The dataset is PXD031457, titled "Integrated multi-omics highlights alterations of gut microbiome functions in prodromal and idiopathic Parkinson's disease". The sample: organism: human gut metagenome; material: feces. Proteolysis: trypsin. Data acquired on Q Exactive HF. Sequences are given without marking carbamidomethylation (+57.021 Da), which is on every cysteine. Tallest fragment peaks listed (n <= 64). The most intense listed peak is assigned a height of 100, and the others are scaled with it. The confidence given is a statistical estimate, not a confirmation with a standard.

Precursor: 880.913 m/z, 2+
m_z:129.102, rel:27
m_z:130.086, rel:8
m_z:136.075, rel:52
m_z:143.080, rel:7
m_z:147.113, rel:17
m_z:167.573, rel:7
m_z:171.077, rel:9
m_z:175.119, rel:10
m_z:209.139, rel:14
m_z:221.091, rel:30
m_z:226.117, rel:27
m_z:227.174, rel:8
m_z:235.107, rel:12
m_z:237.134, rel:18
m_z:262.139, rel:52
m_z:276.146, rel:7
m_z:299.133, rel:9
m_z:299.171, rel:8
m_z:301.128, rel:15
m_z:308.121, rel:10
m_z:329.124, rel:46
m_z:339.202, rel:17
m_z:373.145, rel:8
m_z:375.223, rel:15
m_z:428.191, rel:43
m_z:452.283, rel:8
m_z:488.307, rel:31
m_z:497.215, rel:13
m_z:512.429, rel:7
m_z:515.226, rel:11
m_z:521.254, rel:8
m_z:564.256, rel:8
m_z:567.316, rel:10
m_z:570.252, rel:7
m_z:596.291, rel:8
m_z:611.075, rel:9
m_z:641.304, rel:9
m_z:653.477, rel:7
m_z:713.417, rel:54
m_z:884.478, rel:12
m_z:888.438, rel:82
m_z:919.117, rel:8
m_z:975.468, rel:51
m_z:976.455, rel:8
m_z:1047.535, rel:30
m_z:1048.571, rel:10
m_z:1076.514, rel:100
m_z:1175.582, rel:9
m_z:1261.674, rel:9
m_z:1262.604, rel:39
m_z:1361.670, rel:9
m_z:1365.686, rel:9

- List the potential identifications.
  YGSTASM(ox)YGNPQLIDK (very high)

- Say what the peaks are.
  129.102  y1-18
130.086  y1-17
136.075  immonium Y
147.113  y1
221.091  b2
262.139  y2
308.121  b3
339.202  internal PQL
375.223  y3
452.283  internal PQLI
488.307  y4
567.316  internal PQLID
641.304  y11(2+)
713.417  y6
884.478  y8
1047.535  y9

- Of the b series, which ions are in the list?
  b2 and b3.

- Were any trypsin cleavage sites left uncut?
  Count: 0.

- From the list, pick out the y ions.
  y1, y2, y3, y4, y6, y8, y9 and y11.

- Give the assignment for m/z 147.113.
  The peak at m/z 147.113 is the ion y1, which here means the last residue (K), charge 1+.